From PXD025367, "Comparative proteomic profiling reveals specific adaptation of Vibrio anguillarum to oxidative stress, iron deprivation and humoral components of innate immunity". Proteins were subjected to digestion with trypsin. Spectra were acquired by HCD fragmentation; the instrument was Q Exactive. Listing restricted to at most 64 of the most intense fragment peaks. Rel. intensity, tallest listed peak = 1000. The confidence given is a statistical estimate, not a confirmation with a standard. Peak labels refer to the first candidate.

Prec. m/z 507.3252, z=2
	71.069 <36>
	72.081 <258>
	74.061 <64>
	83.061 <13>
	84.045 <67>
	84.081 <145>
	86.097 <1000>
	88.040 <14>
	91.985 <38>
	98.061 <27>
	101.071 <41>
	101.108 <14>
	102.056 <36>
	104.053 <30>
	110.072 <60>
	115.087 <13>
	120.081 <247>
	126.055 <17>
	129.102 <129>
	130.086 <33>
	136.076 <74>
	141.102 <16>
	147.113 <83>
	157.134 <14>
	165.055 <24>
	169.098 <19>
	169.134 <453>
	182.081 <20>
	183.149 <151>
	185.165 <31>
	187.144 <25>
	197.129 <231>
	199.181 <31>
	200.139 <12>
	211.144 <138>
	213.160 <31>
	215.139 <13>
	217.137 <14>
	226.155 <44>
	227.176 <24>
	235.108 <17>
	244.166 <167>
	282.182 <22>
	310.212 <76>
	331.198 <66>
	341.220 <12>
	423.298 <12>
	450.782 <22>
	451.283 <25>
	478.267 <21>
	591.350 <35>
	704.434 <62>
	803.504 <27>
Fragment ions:
72.08 → imm(V)
84.08 → imm(K-NH3)
86.10 → imm(L/I)
101.11 → imm(K)
120.08 → imm(F)
129.10 → y1-H2O
130.09 → y1-NH3
147.11 → y1
169.13 → internal-PV-CO
183.15 → a2
185.17 → internal-VL-CO
197.13 → internal-PV
199.18 → internal-LL-CO
211.14 → b2
213.16 → internal-VL
226.16 → y2-H2O
227.18 → internal-LL
235.11 → internal-FS
244.17 → y2
310.21 → b3
331.20 → y3
423.30 → b4
450.78 → y8^2
478.27 → y4
591.35 → y5
704.43 → y6
803.50 → y7
Putative peptide: LPVLLFSPK, probability 99%
Precursor error: +3.7 ppm
Matched intensity: 83%
Observed mass: 1012.636 Da
Order not fixed by the main ion series: none